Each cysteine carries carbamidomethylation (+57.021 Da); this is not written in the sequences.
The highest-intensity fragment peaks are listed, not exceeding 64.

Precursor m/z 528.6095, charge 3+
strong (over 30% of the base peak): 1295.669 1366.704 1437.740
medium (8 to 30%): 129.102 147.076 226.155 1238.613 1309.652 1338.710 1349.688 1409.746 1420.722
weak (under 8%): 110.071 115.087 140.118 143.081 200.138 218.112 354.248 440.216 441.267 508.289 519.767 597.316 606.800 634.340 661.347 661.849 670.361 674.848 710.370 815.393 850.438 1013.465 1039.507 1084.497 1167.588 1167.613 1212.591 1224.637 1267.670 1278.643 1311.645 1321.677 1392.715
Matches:
* KPKTNMKHMAGAAAAG	0.90
Mods: none
Molecular formula: C66H114N22O19S2
Calculated mass: 1582.8072 Da
Intensity explained: 79%
Cleavages seen: 7 of 15
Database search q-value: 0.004
From protein: Major prion protein (PRNP, P04156)
Residues: 104-119
Measured neutral mass: 1582.807 Da
Order taken from the database: K1-P2, T4-A10, A15-G16
Ions assigned:
- b13, 1366.704
- b14, 1437.740
- b12, 1295.669
- a13, 1338.710
- a14, 1409.746
- b13-17, 1349.688
- b14-17, 1420.722
- y2, 147.076
- b2, 226.155
- b10, 1167.613
- b11, 1224.637
- b12-17, 1278.643
- a12, 1267.670
- internal AA, 143.081
- b14-18^2, 710.370
- b13-18^2, 674.848
- internal AA-28, 115.087
- imm(H), 110.071
- b3, 354.248
- y3, 218.112

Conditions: Experimental condition: organism: Homo sapiens infected with Mycobacterium bovis BCG; strain: THP-1; material: macrophage-like cells (PMA-differentiated); treatment: infection with BCG-GFP; extract: HLA class I-bound peptides (W6/32 immunoprecipitation); fraction: pooled odd HPLC fractions. No protease was added before measurement. Measurements were performed with Orbitrap Fusion Lumos as the instrument.